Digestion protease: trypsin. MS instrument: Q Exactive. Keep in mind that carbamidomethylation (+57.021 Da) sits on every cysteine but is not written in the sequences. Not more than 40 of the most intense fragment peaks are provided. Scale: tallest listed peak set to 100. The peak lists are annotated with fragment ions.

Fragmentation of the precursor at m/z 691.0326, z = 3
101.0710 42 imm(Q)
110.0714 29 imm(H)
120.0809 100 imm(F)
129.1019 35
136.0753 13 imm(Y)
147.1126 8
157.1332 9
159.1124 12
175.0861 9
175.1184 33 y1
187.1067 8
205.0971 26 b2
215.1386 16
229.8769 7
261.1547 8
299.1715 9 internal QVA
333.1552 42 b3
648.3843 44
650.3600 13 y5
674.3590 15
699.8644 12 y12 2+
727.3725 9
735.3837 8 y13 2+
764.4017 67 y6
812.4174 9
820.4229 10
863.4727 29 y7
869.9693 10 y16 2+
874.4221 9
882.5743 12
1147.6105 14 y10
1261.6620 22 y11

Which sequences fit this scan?
1) FGQVAVAHNGNLVNYQALR	99%

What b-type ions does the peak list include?
b2 and b3.

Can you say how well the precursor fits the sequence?
Since the calculated m/z is 691.0326, the error works out to 0.0 ppm.

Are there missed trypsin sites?
It has none.